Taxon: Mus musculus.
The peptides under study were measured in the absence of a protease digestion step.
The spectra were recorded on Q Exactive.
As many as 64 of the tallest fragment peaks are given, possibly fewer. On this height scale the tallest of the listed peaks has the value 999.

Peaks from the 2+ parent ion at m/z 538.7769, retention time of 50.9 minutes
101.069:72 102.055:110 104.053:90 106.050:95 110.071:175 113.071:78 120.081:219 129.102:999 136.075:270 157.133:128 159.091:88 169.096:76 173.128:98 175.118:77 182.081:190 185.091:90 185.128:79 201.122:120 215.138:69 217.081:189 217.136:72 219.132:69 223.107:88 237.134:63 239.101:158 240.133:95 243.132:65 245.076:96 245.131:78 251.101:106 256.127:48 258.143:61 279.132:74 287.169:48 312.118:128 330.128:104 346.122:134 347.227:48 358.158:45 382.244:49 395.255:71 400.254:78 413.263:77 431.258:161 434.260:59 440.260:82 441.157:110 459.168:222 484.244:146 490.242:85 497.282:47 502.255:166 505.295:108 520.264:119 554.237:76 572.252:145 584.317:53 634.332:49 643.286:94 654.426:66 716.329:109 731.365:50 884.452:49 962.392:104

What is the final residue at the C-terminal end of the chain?
S, serine.

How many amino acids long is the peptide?
10 residues long.

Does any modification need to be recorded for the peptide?
Yes, this peptide has acetylation on the N-terminus.

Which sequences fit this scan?
[Acetyl]-ATDELASKLS
Certainty: 99%

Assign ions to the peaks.
m/z 106.050: y1
m/z 219.132: y2
m/z 347.227: y3
m/z 434.260: y4
m/z 505.295: y5
m/z 330.128: b3
m/z 459.168: b4
m/z 572.252: b5
m/z 643.286: b6
m/z 201.122: y2-H2O
m/z 312.118: b3-H2O
m/z 441.157: b4-H2O
m/z 554.237: b5-H2O
m/z 102.055: imm(E)